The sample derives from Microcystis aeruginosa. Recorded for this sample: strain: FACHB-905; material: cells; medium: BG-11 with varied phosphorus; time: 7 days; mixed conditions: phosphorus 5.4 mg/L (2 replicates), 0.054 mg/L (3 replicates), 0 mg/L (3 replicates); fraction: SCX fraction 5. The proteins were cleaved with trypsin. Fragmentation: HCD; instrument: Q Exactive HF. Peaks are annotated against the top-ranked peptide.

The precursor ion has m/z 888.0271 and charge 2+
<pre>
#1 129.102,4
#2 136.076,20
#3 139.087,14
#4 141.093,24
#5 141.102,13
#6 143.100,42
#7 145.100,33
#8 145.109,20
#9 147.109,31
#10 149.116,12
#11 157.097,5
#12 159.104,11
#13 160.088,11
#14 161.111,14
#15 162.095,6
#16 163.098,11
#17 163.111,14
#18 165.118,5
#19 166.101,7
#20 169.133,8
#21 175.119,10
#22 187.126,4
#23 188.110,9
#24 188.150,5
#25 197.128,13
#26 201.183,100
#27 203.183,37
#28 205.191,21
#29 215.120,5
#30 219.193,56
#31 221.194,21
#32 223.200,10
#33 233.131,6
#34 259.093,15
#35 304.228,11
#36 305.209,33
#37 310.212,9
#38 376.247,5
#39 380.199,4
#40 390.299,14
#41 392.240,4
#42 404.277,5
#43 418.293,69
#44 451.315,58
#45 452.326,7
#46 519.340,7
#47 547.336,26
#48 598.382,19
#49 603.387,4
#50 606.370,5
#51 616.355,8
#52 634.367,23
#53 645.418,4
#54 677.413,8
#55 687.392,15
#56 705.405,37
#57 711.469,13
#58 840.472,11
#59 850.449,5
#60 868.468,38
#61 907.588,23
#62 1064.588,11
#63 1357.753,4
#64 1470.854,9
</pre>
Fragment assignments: 136.08 immonium Y, 305.21 whole tag, 310.21 int(PVL), 390.30 a1, 418.29 b1, 451.32 y1, 519.34 a2, 547.34 b2, 598.38 y2, 606.37 a3, 616.36 b3-H2O, 634.37 b3, 677.41 a4, 687.39 b4-H2O, 705.41 b4, 711.47 y3, 840.47 a5, 850.45 b5-H2O, 868.47 b5, 907.59 y5, 1064.59 b7, 1357.75 y9
Peptide call: [+304.2054]-LESAYPVLFK[+304.2054]
Estimated confidence: very strong, 99%
Not ruled out: none
Elemental formula: C71[13C]14H135N17[15N]2O21; Mass error: -5.3 ppm; Bond coverage: 8 of 9; Source protein: Glycine dehydrogenase (decarboxylating) (gcvP, B0JQ00); Protein's organism: Microcystis aeruginosa; Stretches of unproven order: P6-V7